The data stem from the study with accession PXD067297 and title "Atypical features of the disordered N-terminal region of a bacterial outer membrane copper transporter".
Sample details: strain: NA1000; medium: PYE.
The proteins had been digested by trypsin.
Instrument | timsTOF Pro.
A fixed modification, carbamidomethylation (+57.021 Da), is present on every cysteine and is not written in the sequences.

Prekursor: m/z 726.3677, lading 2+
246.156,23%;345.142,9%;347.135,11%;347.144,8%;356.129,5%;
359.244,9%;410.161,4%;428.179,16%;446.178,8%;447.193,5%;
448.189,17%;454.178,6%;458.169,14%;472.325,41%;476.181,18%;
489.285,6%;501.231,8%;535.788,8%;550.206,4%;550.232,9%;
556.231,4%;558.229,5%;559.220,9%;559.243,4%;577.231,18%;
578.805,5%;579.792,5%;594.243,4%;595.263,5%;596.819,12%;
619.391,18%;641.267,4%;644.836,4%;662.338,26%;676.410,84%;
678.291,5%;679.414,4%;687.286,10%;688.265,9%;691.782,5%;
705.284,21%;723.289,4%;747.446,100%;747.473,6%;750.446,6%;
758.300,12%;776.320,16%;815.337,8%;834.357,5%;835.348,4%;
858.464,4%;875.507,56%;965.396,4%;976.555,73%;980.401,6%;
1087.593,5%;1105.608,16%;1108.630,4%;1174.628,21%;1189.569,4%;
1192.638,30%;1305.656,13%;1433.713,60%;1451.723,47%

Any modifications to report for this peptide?
No, there is none to report.

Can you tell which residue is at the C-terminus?
R, arginine.

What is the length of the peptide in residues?
A total of 14 residues.

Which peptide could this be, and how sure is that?
GAMSETQAGFLIAR
Estimated probability: 99%
Also possible: none found

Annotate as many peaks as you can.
{"y2+": 246.156, "y3+": 359.244, "y4+": 472.325, "y5+": 619.391, "y6+": 676.410, "y7+": 747.446, "y8+": 875.507, "y9+": 976.555, "y10+": 1105.608, "y11+": 1192.638, "y11++": 596.819, "y12++": 662.338, "b4+": 347.135, "b5+": 476.181, "b6+": 577.231, "b7+": 705.284, "b8+": 776.320, "b10+": 980.401, "y10-H2O+": 1087.593, "y11-H2O+": 1174.628, "y12-H2O+": 1305.656, "b5-H2O+": 458.169, "b6-H2O+": 559.220, "b7-H2O+": 687.286, "b7-NH3+": 688.265, "b8-H2O+": 758.300, "b9-H2O+": 815.337, "b12-NH3+": 1189.569, "precursor+": 1451.723}

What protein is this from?
TolQ protein (tolQ, A0A0H3CBC4), residues 101 to 114.

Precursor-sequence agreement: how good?
Expected m/z 726.3692; deviation -2.1 ppm.

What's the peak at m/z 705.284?
m/z 705.284 corresponds to b7+, i.e. the first 7 residues (GAMSETQ), charge 1+.

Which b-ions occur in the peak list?
b4, b5, b6, b7, b8 and b10.